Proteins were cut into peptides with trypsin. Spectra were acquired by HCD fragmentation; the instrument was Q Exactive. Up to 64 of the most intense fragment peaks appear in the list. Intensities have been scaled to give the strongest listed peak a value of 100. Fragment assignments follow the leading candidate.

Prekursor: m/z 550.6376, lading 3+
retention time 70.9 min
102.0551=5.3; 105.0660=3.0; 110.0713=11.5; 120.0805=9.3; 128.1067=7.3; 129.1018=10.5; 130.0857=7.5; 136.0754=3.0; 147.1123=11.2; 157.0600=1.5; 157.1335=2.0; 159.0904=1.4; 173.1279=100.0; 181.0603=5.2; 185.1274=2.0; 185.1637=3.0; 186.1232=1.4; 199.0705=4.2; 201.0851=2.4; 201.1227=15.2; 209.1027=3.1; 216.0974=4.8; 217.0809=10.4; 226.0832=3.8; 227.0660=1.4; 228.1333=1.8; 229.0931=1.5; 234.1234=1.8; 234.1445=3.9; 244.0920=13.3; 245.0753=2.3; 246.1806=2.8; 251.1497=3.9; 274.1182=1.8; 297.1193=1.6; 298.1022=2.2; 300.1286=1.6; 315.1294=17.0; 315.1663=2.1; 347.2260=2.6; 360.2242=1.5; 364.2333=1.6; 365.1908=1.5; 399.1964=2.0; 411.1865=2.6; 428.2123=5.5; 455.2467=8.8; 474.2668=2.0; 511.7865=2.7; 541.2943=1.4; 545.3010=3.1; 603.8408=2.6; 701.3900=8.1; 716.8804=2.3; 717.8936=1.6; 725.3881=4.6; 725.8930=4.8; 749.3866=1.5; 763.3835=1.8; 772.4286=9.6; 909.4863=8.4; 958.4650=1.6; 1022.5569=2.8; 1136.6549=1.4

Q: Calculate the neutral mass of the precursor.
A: Result 1648.891 Da; calc: (m/z − 1.00728) × 3.

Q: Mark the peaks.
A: imm(E) (102.0551), imm(H) (110.0713), y(1)-H2O+ (129.1018), y(1)-NH3+ (130.0857), y(1)+ (147.1123), AL-CO internal (157.1335), a(2)+ (173.1279), AL internal (185.1274), EA internal (201.0851), b(2)+ (201.1227), HA internal (209.1027), NE-CO internal (216.0974), NE-H2O internal (226.0832), IN internal (228.1333), NN internal (229.0931), NE internal (244.0920), y(2)+ (246.1806), LH internal (251.1497), NEA-H2O internal (297.1193), ANN internal (300.1286), NEA internal (315.1294), b(3)+ (315.1663), y(3)+ (360.2242), LLH internal (364.2333), HAGV internal (365.1908), VANN internal (399.1964), INEA internal (428.2123), y(9)++ (455.2467), y(4)+ (474.2668), y(10)++ (511.7865), y(5)+ (545.3010), y(7)+ (701.3900), y(14)-NH3++ (716.8804), y(14)++ (725.3881), y(14)++ isotope (725.8930), y(8)+ (772.4286), y(9)+ (909.4863)

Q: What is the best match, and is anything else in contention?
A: SINEALLHAGVANNVK
Probability correct: 0.99
Not ruled out: none

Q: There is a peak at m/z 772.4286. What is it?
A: That peak, m/z 772.4286, is y(8)+: the last 8 residues (AGVANNVK), charge 1+.

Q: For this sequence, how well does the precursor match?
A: m/z (calc) = 550.6372; error = +0.8 ppm.

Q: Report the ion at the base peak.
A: Peak m/z 173.1279 -> a(2)+: the first 2 residues (SI), charge 1+, minus CO.

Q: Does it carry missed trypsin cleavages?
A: None present.